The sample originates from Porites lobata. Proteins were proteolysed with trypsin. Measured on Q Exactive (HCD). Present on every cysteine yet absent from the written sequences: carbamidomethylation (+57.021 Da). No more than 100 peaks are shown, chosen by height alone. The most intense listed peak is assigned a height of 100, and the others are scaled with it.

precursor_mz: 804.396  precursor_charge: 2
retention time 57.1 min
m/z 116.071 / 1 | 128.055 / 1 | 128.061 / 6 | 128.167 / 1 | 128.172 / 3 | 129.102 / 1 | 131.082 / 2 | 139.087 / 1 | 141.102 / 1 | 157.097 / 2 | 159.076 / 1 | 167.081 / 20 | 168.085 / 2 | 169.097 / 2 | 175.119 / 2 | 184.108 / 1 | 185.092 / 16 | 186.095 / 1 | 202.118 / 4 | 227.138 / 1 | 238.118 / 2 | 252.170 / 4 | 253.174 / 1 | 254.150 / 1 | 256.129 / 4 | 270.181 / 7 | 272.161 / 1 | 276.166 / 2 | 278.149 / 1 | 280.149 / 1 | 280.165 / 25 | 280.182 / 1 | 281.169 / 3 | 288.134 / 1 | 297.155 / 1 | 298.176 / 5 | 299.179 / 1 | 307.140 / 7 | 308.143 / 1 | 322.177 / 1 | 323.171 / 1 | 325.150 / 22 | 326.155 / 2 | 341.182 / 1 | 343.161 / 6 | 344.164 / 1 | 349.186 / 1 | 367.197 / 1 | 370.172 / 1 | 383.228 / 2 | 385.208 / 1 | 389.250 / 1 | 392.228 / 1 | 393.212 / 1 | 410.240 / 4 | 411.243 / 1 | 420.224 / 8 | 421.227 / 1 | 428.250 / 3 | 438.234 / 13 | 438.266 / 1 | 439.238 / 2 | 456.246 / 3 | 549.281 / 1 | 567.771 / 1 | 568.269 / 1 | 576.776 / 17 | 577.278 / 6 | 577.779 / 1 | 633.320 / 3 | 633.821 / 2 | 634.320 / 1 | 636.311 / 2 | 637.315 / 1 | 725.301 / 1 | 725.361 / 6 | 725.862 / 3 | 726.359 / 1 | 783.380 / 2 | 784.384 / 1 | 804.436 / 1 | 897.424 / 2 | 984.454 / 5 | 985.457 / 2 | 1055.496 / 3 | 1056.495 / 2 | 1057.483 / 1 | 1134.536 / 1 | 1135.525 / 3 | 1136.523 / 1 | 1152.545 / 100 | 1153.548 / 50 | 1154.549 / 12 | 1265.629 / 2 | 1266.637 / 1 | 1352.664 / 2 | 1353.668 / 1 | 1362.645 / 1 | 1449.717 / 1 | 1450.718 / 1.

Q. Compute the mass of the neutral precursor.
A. The m/z less the proton mass (1.00728), all multiplied by 2, is 1606.777 Da.

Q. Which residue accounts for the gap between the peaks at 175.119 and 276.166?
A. Spacing 101.047 -> threonine (T), residue mass 101.048.

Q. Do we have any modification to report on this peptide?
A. No modification to report.

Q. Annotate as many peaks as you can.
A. 131.082 -> a2 | 141.102 -> int. AP-CO | 157.097 -> int. PS-CO | 159.076 -> b2 | 167.081 -> int. PS-H2O | 168.085 -> int. PS-H2O M+1 | 169.097 -> int. AP | 175.119 -> y1 | 185.092 -> int. PS | 186.095 -> int. PS M+1 | 238.118 -> b3-H2O | 256.129 -> b3 | 276.166 -> y2 | 280.165 -> int. PSI-H2O | 281.169 -> int. PSI-H2O M+1 | 298.176 -> int. PSI | 299.179 -> int. PSI M+1 | 325.150 -> b4-H2O | 326.155 -> b4-H2O M+1 | 343.161 -> b4 | 344.164 -> b4 M+1 | 370.172 -> int. PASN | 389.250 -> y3 | 428.250 -> a5 | 438.234 -> b5-H2O | 439.238 -> b5-H2O M+1 | 456.246 -> b5 | 549.281 -> y4 | 567.771 -> y10-H2O^2+ | 568.269 -> y10-H2O^2+ M+1 | 576.776 -> y10^2+ | 577.278 -> y10^2+ M+1 | 577.779 -> y10^2+ M+2 | 633.320 -> y11^2+ | 633.821 -> y11^2+ M+1 | 634.320 -> y11^2+ M+2 | 636.311 -> y5 | 637.315 -> y5 M+1 | 725.361 -> y13^2+ | 725.862 -> y13^2+ M+1 | 726.359 -> y13^2+ M+2 | 783.380 -> y6 | 784.384 -> y6 M+1 | 897.424 -> y7 | 984.454 -> y8 | 985.457 -> y8 M+1 | 1055.496 -> y9 | 1056.495 -> y9 M+1 | 1134.536 -> y10-H2O | 1135.525 -> y10-NH3 | 1136.523 -> y10-NH3 M+1 | 1152.545 -> y10 | 1153.548 -> y10 M+1 | 1154.549 -> y10 M+2 | 1265.629 -> y11 | 1266.637 -> y11 M+1 | 1352.664 -> y12 | 1353.668 -> y12 M+1 | 1449.717 -> y13 | 1450.718 -> y13 M+1

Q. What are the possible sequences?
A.
- SAPSIPASNFSCLTR, 0.99

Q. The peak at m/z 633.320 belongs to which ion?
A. The m/z 633.320 peak is y11^2+, meaning the last 11 residues (IPASNFSCLTR), charge 2+.

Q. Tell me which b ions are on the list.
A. b2, b3, b4 and b5.